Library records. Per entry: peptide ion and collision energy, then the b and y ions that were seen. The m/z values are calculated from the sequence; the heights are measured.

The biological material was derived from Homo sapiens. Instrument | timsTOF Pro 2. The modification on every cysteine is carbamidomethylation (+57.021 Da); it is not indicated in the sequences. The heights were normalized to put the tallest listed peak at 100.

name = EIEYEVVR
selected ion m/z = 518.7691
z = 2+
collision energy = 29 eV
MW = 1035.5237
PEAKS
274.187/98% "y(2)"
373.256/91% "y(3)"
502.298/89% "y(4)"
665.362/77% "y(5)"
794.404/100% "y(6)"
907.488/42% "y(7)"

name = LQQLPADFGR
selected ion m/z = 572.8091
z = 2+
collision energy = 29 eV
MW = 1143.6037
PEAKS
242.150/48% "b(2)"
370.208/100% "b(3)"
379.209/58% "y(3)"
483.293/48% "b(4)"
494.236/36% "y(4)"
565.273/26% "y(5)"
662.326/80% "y(6)"
775.410/32% "y(7)"
903.468/25% "y(8)"
1031.527/32% "y(9)"

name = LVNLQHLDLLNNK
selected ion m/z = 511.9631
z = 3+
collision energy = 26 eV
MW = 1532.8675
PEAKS
327.203/20% "b(3)"
375.199/24% "y(3)"
440.287/29% "b(4)"
488.283/28% "y(4)"
601.367/16% "y(5)"
604.343/39% "y(10)++"
661.365/100% "y(11)++"
710.899/39% "y(12)++"
716.394/6% "y(6)"
829.478/17% "y(7)"
933.515/17% "b(8)"
966.537/21% "y(8)"
1094.595/16% "y(9)"
1207.679/16% "y(10)"

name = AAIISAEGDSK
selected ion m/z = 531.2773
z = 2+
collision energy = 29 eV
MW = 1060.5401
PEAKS
256.166/33% "b(3)"
369.250/20% "b(4)"
406.193/44% "y(4)"
527.319/21% "b(6)"
535.236/29% "y(5)"
606.273/48% "y(6)"
693.305/100% "y(7)"
806.389/66% "y(8)"
919.473/40% "y(9)"
990.510/24% "y(10)"

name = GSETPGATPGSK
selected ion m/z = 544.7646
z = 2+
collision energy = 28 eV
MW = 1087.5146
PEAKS
274.103/70% "b(3)"
375.151/75% "b(4)"
388.219/52% "y(4)"
560.304/69% "y(6)"
600.262/24% "b(7)"
617.325/84% "y(7)"
714.378/100% "y(8)"
815.426/45% "y(9)"

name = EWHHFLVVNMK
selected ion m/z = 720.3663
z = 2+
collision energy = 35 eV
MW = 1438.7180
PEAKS
278.153/32% "y(2)"
392.196/100% "y(3)"
453.188/77% "b(3)"
491.265/47% "y(4)"
590.247/55% "b(4)"
590.333/66% "y(5)"
703.417/43% "y(6)"
737.315/44% "b(5)"
850.399/46% "b(6)"
850.486/58% "y(7)"
949.468/25% "b(7)"
987.544/62% "y(8)"
1048.536/44% "b(8)"
1162.579/39% "b(9)"
1293.620/5% "b(10)"

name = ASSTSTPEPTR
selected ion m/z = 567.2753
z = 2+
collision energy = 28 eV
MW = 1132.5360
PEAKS
347.156/64% "b(4)"
373.219/19% "y(3)"
502.262/58% "y(4)"
599.315/100% "y(5)"
700.362/71% "y(6)"
787.394/49% "y(7)"
888.442/35% "y(8)"
975.474/35% "y(9)"
1062.506/24% "y(10)"

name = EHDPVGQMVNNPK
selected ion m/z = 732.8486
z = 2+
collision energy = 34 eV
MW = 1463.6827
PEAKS
267.109/69% "b(2)"
571.320/94% "y(5)"
578.257/100% "b(5)"
887.440/64% "y(8)"
1083.562/31% "y(10)"
1198.589/45% "y(11)"
1221.532/72% "b(11)"

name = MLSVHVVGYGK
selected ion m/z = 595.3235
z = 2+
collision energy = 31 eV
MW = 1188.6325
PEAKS
204.134/59% "y(2)"
245.132/91% "b(2)"
332.164/36% "b(3)"
367.198/61% "y(3)"
424.219/61% "y(4)"
431.232/39% "b(4)"
523.287/74% "y(5)"
568.291/40% "b(5)"
622.356/37% "y(6)"
667.360/31% "b(6)"
759.415/100% "y(7)"
766.428/71% "b(7)"
823.449/35% "b(8)"
858.483/52% "y(8)"
945.515/56% "y(9)"
1043.534/27% "b(10)"
1058.599/54% "y(10)"

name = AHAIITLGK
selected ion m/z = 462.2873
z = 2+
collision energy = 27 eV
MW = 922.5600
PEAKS
209.103/47% "b(2)"
280.140/44% "b(3)"
317.218/100% "y(3)"
393.224/40% "b(4)"
418.266/46% "y(4)"
506.309/51% "b(5)"
531.350/59% "y(5)"
607.356/38% "b(6)"
644.434/90% "y(6)"
715.471/85% "y(7)"

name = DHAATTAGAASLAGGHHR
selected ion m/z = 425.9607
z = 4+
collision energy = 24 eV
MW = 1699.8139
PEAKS
253.093/74% "b(2)"
324.130/81% "b(3)"
395.167/77% "b(4)"
417.720/83% "y(8)++"
453.239/76% "y(9)++"
496.215/79% "b(5)"
517.268/100% "y(11)++"
563.280/68% "y(5)"
597.263/30% "b(6)"
634.317/89% "y(6)"
725.321/48% "b(8)"
747.401/39% "y(7)"
834.433/68% "y(8)"
905.470/74% "y(9)"

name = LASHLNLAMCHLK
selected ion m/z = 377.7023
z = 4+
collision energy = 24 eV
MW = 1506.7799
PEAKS
557.286/100% "y(4)"
636.346/84% "b(6)"
688.327/52% "y(5)"
759.364/55% "y(6)"
986.491/74% "y(8)"

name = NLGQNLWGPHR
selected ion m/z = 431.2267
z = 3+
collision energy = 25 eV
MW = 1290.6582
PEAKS
312.178/52% "y(2)"
409.231/56% "y(3)"
466.252/67% "y(4)"
527.257/53% "b(5)"
532.773/100% "y(9)++"
652.331/52% "y(5)"
765.415/34% "y(6)"
879.458/48% "y(7)"

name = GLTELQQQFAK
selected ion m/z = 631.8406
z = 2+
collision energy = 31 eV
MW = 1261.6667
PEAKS
365.218/73% "y(3)"
401.203/20% "b(4)"
493.277/100% "y(4)"
621.336/33% "y(5)"
642.346/35% "b(6)"
749.394/50% "y(6)"
862.478/71% "y(7)"
898.463/31% "b(8)"
991.521/23% "y(8)"
1045.531/34% "b(9)"
1092.568/43% "y(9)"
1116.568/29% "b(10)"